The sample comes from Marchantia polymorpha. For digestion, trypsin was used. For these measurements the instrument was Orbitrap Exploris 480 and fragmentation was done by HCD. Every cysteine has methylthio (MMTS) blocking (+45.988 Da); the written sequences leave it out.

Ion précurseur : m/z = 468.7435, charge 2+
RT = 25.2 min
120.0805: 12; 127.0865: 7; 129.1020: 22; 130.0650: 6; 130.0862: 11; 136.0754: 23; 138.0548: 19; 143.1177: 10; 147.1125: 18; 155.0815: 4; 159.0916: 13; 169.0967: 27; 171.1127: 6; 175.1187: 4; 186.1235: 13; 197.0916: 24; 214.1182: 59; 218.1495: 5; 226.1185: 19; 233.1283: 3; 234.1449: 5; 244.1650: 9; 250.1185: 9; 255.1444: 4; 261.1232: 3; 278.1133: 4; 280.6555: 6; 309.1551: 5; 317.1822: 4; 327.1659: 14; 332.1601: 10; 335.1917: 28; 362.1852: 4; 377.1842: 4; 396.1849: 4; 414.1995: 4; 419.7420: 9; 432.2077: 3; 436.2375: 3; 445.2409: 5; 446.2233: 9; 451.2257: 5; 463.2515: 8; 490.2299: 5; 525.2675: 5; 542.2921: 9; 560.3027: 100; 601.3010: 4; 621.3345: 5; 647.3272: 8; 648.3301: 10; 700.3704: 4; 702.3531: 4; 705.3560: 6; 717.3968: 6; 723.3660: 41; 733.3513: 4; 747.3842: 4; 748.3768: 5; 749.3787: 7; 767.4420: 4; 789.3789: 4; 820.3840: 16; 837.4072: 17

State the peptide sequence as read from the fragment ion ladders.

With a charge of 2+, the precursor at m/z 468.7435 amounts to 935.472 Da as a neutral molecule.

Here is the y series, read from the C-terminus and starting from water plus a proton (19.018):
y1 147.1125: +128.0947 = K
y2 234.1449: +87.0324 = S
y3 335.1917: +101.0468 = T
y4 463.2515: +128.0598 = Q
y5 560.3027: +97.0512 = P
y6 723.3660: +163.0633 = Y
y7 837.4072: +114.0412 = N
From the last y ion to the intact peptide (MH+): 99.07 = V

b ions in order from the N-terminus, measured from a proton (1.007):
b2 214.1182: +213.1109 = possibly G + R, or N + V (order not shown)
b3 377.1842: +163.0660 = Y

The match is VNYPQTSK (calculated mass 935.471 Da).

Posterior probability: 99%
Annotated peaks:
  129.10 y1-H2O
  130.09 y1-NH3
  136.08 imm(Y)
  147.11 y1
  186.12 a2
  197.09 b2-NH3
  214.12 b2
  226.12 internal-PQ
  233.13 internal-YP-CO
  234.14 y2
  250.12 internal-NY-CO
  261.12 internal-YP
  278.11 internal-NY
  280.66 y5²⁺
  309.16 internal-PQT-H2O
  317.18 y3-H2O
  327.17 internal-PQT
  335.19 y3
  362.19 y6²⁺
  377.18 b3
  414.20 internal-PQTS
  445.24 y4-H2O
  446.22 y4-NH3
  463.25 y4
  490.23 internal-YPQT
  542.29 y5-H2O
  560.30 y5
  705.36 y6-H2O
  723.37 y6
  820.38 y7-NH3
  837.41 y7